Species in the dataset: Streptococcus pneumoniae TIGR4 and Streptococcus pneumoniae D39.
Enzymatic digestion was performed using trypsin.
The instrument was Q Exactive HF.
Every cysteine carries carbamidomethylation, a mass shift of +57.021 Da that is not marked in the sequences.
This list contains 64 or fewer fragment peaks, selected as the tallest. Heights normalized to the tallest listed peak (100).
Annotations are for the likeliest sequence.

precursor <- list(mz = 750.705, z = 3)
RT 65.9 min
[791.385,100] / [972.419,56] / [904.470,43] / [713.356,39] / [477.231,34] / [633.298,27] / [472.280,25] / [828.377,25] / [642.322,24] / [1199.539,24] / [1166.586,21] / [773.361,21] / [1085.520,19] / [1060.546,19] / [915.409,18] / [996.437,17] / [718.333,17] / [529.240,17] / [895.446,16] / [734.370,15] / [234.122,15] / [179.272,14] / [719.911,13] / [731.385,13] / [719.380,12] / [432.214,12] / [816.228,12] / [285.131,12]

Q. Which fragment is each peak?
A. [(477.231, "y5"), (529.240, "b4"), (642.322, "b5"), (713.356, "b6"), (734.370, "y8"), (791.385, "y9"), (828.377, "b7"), (904.470, "y10"), (915.409, "b8"), (972.419, "b9"), (1085.520, "b10")]

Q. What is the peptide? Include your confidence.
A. RNEELAN(deam)SGINFIGTGVSGGEK (firm, 99%)